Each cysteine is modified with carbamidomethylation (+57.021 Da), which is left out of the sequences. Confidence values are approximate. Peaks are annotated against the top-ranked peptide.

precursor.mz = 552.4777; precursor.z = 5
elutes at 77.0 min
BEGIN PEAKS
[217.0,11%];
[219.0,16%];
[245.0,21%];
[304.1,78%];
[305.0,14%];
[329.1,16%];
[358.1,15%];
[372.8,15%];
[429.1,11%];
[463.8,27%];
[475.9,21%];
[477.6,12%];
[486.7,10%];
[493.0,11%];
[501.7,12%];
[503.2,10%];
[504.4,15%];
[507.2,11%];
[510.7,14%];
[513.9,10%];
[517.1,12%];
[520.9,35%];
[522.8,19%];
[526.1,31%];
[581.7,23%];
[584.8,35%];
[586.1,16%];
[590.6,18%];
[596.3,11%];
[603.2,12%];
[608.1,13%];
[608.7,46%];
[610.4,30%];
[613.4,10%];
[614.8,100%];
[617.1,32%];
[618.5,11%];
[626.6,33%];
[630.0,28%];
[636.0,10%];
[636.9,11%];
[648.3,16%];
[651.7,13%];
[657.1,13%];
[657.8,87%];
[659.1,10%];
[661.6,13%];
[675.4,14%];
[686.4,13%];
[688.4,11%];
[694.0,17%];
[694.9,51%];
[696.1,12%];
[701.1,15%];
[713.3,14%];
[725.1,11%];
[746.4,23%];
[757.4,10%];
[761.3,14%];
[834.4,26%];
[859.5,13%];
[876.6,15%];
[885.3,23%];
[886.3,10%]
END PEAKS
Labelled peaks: y2+ 304.1 | b9++ 504.4 | y14+++ 584.8 | y15+++ 608.7 | y10++ 626.6 | y11++ 694.9 | y6+ 761.3 | y14++ 876.6
Potential peptides: {"DKKAFAQFASYIHAYKQNIDDER": 0.99}
Modifications: none
Theoretical neutral mass: 2757.3511 Da
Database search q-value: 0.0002
Protein match: Eukaryotic translation initiation factor 3 subunit A (tif32, O74760)
Location: 733-755

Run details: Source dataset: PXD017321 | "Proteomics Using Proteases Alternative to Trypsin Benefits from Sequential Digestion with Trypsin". Taxon: Schizosaccharomyces pombe OY26. The sample: strain: oy26; material: whole cell lysate; extract: in-gel digest with AspN. Digested with Asp-N. Recorded with CID fragmentation (instrument: LTQ Orbitrap Elite). MS2 resolution: low (0.5 m/z tolerance).